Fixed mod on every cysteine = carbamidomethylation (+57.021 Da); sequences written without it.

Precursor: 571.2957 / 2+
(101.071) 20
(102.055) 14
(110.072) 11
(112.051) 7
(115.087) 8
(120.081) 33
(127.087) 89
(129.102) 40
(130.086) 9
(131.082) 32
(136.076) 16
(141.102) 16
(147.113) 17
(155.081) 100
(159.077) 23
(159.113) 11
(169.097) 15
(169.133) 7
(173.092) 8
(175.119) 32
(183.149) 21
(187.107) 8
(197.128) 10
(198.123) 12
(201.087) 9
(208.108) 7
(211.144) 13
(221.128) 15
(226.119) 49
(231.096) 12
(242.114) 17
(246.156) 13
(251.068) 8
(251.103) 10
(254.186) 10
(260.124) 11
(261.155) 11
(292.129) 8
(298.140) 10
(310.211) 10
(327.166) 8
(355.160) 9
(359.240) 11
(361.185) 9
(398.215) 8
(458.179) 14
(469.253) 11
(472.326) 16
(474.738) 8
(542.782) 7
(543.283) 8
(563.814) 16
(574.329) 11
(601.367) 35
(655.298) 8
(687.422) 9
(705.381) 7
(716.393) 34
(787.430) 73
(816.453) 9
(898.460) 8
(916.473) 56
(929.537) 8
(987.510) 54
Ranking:
* GPAEADELLAR (99%)
PTMs: none; Elemental formula: C48H80N14O18; Calculated mass: 1140.5775 Da; Mass error: -0.6 ppm; Matched intensity: 57%; Cleavages seen: 10 of 10; Observed mass: 1140.577 Da
Explained peaks:
* 102.055 = E immonium
* 127.087 = a2
* 141.102 = internal-PA-28
* 155.081 = b2
* 169.097 = internal-PA
* 173.092 = internal-AE-28
* 175.119 = y1
* 198.123 = a3
* 201.087 = internal-AE
* 208.108 = b3-18
* 226.119 = b3
* 246.156 = y2
* 298.140 = internal-PAE
* 327.166 = a4
* 355.160 = b4
* 359.240 = y3
* 472.326 = y4
* 542.782 = y10^2
* 543.283 = y10^2 M+1
* 601.367 = y5
* 716.393 = y6
* 787.430 = y7
* 898.460 = y8-18
* 916.473 = y8
* 987.510 = y9

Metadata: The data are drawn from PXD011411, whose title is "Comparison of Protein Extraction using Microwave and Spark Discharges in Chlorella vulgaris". The sample was taken from Chlorella vulgaris. The sample: material: whole cells; treatment: spark discharge; extract: pellet; time: directly processed. The sample was digested using trypsin. MS/MS on Q Exactive, fragmentation by HCD.